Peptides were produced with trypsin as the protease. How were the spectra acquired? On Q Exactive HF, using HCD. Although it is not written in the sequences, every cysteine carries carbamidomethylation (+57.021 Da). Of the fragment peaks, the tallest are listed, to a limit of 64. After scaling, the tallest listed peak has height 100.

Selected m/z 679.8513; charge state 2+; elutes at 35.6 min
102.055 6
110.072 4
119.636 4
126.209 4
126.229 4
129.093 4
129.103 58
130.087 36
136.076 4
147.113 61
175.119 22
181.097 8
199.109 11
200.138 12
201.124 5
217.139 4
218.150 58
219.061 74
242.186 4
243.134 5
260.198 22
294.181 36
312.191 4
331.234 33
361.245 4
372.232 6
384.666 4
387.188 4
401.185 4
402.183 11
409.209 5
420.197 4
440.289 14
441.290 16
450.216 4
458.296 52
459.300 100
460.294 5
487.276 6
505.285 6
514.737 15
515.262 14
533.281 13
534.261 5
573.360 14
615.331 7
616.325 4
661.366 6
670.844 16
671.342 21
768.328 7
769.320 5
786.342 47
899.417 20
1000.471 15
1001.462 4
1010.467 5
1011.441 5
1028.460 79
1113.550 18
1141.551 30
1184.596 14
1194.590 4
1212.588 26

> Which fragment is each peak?
147.113 = y1+; 218.150 = y2+; 331.234 = y3+; 573.360 = y5+; 615.331 = y10++; 786.342 = b6+; 899.417 = b7+; 450.216 = b7++; 1028.460 = b8+; 514.737 = b8++; 1141.551 = b9+; 1212.588 = b10+; 129.103 = y1-H2O+; 130.087 = y1-NH3+; 200.138 = y2-H2O+; 201.124 = y2-NH3+; 768.328 = b6-H2O+; 769.320 = b6-NH3+; 384.666 = b6-H2O++; 1010.467 = b8-H2O+; 1011.441 = b8-NH3+; 1194.590 = b10-H2O+; 102.055 = a1+; 1000.471 = a8+; 1113.550 = a9+; 1184.596 = a10+; 670.844 = parent-H2O++; 671.342 = parent-NH3++; 243.134 = internal-LE

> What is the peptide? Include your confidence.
{"EREQQDLELAK": 0.99}

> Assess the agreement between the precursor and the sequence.
Computed m/z 679.8492, giving +3.2 ppm error.

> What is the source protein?
Probable 26S proteasome non-ATPase regulatory subunit 3 (Rpn3, P25161), residues 474 to 484.

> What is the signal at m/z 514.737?
You are looking at b8++ at m/z 514.737, which corresponds to the first 8 residues (EREQQDLE), charge 2+.